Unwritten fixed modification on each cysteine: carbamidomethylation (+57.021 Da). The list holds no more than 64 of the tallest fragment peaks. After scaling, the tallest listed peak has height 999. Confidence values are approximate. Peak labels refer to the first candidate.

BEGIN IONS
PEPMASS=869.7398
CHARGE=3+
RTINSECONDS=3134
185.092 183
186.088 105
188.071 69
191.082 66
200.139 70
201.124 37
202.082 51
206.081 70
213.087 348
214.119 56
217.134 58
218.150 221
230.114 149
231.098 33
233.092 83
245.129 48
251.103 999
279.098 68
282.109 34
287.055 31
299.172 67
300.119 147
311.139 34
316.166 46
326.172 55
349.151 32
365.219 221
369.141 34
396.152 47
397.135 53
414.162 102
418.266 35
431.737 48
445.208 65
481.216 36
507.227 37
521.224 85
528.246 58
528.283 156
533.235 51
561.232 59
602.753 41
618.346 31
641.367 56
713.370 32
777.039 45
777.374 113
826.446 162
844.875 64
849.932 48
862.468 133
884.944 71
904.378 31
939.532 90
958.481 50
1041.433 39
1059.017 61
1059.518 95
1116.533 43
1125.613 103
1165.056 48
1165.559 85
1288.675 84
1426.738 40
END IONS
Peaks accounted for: 218.150 (y_2); 365.219 (y_3); 528.283 (y_4); 641.367 (y_5); 826.446 (y_7); 939.532 (y_8); 1125.613 (y_9); 1288.675 (y_10); 713.370 (y_11^2+); 884.944 (y_15^2+); 958.481 (y_16^2+); 1059.017 (y_18^2+); 1116.533 (y_19^2+); 1165.056 (y_20^2+); 777.039 (y_20^3+); 279.098 (b_2); 200.139 (y_2-18); 201.124 (y_2-17); 251.103 (a_2); 185.092 (int(PD-28)); 186.088 (int(NA)); 202.082 (int(SN)); 213.087 (int(PD)); 282.109 (int(PDS-18)); 299.172 (int(LGQ)); 300.119 (int(PDS)); 311.139 (int(YF)); 349.151 (int(SNF)); 414.162 (int(PDSN)); 561.232 (int(PDSNF)); 777.374 (y_20^3+ isotope); 1059.518 (y_18^2+ isotope); 1165.559 (y_20^2+ isotope)
Peptide matches:
1. DYPDSNFASNAHYWLGQLYFAK - secure
Modified residues: none
Molecular formula: C123H163N29O35
Calculated monoisotopic mass: 2606.1866 Da
Intensity explained: 70%
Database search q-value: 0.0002
Neutral mass: 2606.198 Da
Stretches of unproven order: D1-Y2, S5-N6, A8-A11, G16-Q17, A21-K22

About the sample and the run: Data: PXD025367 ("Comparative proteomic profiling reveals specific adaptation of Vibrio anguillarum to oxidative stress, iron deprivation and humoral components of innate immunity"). Species: Vibrio anguillarum. The study examines how the fish pathogen Vibrio anguillarum adapts its proteome to conditions mimicking vibriosis: growth phase, oxidative stress, iron limitation and exposure to salmon serum (complement). Cell pellets and secretomes were profiled by label-free proteomics. The proteins had been digested by trypsin. Mass spectrometer: Q Exactive. Fragmentation method: HCD.